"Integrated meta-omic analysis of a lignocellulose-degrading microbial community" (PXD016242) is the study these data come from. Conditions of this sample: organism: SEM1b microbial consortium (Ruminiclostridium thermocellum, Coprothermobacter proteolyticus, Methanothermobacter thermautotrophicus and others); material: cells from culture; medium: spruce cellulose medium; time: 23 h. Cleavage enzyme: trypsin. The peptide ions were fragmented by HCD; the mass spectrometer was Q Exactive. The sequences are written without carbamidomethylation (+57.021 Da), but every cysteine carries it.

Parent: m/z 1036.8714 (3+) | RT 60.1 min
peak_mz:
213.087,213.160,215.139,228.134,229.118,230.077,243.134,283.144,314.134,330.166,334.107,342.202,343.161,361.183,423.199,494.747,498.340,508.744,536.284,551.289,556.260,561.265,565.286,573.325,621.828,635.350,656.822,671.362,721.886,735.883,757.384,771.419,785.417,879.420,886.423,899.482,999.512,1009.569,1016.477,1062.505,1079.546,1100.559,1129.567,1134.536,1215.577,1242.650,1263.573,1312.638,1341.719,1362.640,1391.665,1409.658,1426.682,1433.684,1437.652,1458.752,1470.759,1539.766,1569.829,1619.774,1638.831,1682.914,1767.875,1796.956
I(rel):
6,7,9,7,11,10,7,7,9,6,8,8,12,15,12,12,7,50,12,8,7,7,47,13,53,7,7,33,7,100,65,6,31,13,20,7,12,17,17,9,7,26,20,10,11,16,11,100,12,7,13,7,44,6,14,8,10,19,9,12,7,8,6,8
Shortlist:
#1 N[+0.9840]GLHLVEDHILVEVINPDTLEPVAEGER, probability 80%
Neutral mass: 3107.592 Da
Ions assigned: 213.087 int PD, 213.160 int LV, 215.139 int TL, 228.134 int IN, 229.118 int VE, 243.134 int LE, 314.134 int PDT, 330.166 int DTL, 342.202 int LVE, 361.183 y3, 423.199 b4, 508.744 b9 2+, 536.284 b5, 556.260 int PDTLE, 561.265 y5, 565.286 b10 2+, 621.828 b11 2+, 635.350 b6, 656.822 y12 2+, 671.362 b12 2+, 735.883 b13 2+, 757.384 y7, 785.417 b14 2+, 879.420 b8, 886.423 y8, 999.512 y9, 1016.477 b9, 1100.559 y10, 1129.567 b10, 1215.577 y11, 1242.650 b11, 1312.638 y12, 1341.719 b12, 1409.658 y13-NH3, 1426.682 y13, 1470.759 b13, 1539.766 y14, 1569.829 b14, 1638.831 y15, 1682.914 b15, 1767.875 y16, 1796.956 b16